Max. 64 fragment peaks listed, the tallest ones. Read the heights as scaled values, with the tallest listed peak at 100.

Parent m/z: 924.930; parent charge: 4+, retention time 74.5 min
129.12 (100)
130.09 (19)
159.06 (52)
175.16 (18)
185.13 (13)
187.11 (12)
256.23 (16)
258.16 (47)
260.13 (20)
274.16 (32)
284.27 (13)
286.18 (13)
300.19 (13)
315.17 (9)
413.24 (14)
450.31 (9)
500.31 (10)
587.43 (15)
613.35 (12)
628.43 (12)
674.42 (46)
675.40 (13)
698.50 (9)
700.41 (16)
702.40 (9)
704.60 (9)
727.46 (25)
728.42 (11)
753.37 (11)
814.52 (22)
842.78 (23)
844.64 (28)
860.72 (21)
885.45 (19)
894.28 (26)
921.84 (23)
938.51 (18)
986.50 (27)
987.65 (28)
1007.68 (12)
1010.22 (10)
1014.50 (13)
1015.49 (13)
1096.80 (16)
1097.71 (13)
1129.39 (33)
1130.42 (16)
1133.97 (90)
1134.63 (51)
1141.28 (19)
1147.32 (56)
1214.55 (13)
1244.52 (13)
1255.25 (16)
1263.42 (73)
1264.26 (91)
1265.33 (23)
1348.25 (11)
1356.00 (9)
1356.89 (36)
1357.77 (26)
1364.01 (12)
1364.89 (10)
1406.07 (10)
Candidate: MKPSDLSQVWPEANQHFSKEIDDEANSYFQR
Certainty: very high
Elemental formula: C162H238N44O54S
Monoisotopic mass: 3695.6951 Da
Matched intensity: 25%
Backbone bonds with an ion: 13 of 30
Protein: CCR4-NOT transcription complex subunit 1 (CNOT1, A5YKK6)
Protein positions: 824-854
Precursor neutral mass: 3695.691 Da
Order not fixed by the main ion series: M1-K2, P3-V9, E12-I21, F29-Q30
Matched peaks:
1263.42 y21²⁺
159.06 W immonium
1129.39 y9
986.50 b9
814.52 y6
260.13 b2
885.45 y7
175.16 y1
1130.42 y9 M+1
700.41 y5
286.18 y2-NH3
1014.50 y8
1214.55 y20²⁺
1244.52 y10
613.35 y4
450.31 y3
1356.00 y22²⁺

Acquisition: Derived from Homo sapiens. The digest was prepared with trypsin. MS instrument: Orbitrap Fusion | fragmentation: HCD. Fragments were measured at unit resolution, so match them within 0.5 m/z.